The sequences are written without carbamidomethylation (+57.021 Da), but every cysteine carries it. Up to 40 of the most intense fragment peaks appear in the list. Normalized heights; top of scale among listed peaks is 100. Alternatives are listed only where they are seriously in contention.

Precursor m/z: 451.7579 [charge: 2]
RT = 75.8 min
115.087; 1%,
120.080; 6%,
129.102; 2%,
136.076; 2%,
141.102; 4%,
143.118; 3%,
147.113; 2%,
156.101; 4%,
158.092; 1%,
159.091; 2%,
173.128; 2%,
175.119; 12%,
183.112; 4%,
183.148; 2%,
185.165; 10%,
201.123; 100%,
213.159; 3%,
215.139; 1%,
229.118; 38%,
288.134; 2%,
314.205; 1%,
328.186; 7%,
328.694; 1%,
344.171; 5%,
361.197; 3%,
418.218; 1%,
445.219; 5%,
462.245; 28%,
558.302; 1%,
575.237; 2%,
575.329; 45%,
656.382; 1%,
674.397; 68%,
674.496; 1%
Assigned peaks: [(175.119, "y1 +R"), (361.197, "y2 +W"), (462.245, "y3 +T"), (575.329, "y4 +I"), (674.397, "y5 +V"), (229.118, "b2 +DI"), (328.186, "b3 +V"), (158.092, "y1-NH3"), (344.171, "y2-NH3"), (445.219, "y3-NH3"), (558.302, "y4-NH3"), (656.382, "y5-H2O"), (328.694, "y5-H2O²⁺"), (201.123, "a2"), (185.165, "internal IV-CO"), (213.159, "internal IV"), (215.139, "internal IT"), (288.134, "internal TW"), (314.205, "internal VIT"), (159.091, "imm. W")]
Best hit: DIVITWR (confident)
Modifications: none
Elemental formula: C42H67N11O11
Mass error: -1.0 ppm
Bonds covered: 5 of 6
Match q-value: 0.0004

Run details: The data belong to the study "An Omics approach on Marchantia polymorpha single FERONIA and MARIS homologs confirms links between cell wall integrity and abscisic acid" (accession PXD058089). The sample analysed here came from Marchantia polymorpha. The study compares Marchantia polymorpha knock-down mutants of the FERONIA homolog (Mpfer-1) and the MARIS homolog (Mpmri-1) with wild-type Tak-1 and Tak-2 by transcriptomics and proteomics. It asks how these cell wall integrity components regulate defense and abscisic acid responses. Sample details: run type: fraction series; material: thallus with rhizoids; pooled conditions: Tak-1, Tak-2, Mpfer-1, Mpmri-1; extract: strong cation exchange fractionation; fraction: SCX fraction 7. The proteins underwent trypsin digestion. Instrument = Q Exactive Plus; fragmentation = HCD.